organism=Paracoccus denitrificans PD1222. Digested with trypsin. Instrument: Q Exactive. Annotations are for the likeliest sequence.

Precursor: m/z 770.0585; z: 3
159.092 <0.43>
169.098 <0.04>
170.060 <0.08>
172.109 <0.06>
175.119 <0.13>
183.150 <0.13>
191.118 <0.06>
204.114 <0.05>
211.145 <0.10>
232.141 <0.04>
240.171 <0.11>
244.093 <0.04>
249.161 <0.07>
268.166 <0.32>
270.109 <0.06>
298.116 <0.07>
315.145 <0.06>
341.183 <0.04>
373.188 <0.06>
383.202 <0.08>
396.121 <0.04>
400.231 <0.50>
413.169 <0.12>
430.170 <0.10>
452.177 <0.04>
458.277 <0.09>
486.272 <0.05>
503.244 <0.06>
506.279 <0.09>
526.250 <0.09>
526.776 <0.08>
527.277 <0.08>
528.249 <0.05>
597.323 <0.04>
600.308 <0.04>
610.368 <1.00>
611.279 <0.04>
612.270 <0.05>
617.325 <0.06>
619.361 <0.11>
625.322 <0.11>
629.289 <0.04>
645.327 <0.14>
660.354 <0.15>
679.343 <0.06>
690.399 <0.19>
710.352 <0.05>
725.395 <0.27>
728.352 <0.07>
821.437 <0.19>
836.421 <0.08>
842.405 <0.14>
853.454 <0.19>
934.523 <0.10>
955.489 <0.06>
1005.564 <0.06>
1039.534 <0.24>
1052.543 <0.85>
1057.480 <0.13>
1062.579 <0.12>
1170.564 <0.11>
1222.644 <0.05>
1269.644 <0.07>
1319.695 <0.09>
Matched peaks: y1 +R at 175.119, y2 +G at 232.141, y4 +PA at 400.231, y6 +PI at 610.368, y7 +D at 725.395, y8 +Q at 853.454, y9 +W at 1039.534, b6 at 645.327, b10 at 1057.480, b11 +L at 1170.564, b12 +V at 1269.644, y4-NH3 at 383.202, y8-NH3 at 836.421, b5-H2O at 528.249, a2 at 249.161, PA internal at 169.098, PI-CO internal at 183.150, PI internal at 211.145, QD internal at 244.093, LGP internal at 268.166, GPD internal at 270.109, WQ internal at 315.145, PAED internal at 413.169, WQD internal at 430.170, PAEDL internal at 526.250, PAEDLV internal at 625.322, immonium W at 159.092
ID: YLGPDVPAEDLVWQDPIPAGR
Probability: 99%
Next best: nothing close
PTMs: none
Chemical formula: C106H158N26O32
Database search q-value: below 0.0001
Observed mass: 2307.154 Da
Stretches of unproven order: Y1-V6, P7-D10, P16-I17, P18-A19
Likely co-fragmented peptide: FAPGLPLYFEVER [z=2] - b4 at 373.188, b5 at 486.272, y5 at 679.343, y6 at 842.405, y7 at 955.489, y8 at 1052.543, y10 at 1222.644, y11 at 1319.695